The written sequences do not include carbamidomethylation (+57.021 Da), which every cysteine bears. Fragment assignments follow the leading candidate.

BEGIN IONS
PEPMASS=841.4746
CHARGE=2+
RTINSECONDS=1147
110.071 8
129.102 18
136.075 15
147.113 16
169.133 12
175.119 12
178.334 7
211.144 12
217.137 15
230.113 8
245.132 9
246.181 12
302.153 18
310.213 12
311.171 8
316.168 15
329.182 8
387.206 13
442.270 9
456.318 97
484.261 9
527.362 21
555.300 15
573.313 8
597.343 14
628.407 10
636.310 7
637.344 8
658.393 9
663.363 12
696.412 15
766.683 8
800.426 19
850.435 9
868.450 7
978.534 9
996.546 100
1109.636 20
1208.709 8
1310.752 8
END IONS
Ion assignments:
110.071 imm(H)
129.102 y1-H2O
147.113 y1
211.144 int IP
217.137 a2
230.113 int GAT
245.132 b2
302.153 b3
310.213 int VIP
329.182 int GATV
555.300 b6-H2O
663.363 y7
800.426 y8
978.534 y10-H2O
996.546 y10
1109.636 y11
1208.709 y12
First choice: LMGATVIPVHSGSATLK 90%
Calculated mass: 1680.9233 Da | Precursor mass error: +6.8 ppm | From protein: Tryptophan synthase beta chain (trpB, Q9KST6) | Taxon: Vibrio cholerae

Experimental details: The sample was obtained from Vibrio cholerae O1 biovar El Tor str. N16961. Conditions of this sample: strain: N16961; material: membrane fraction; fraction: gel band 10. The protease here was trypsin. Instrument: Orbitrap Fusion Lumos.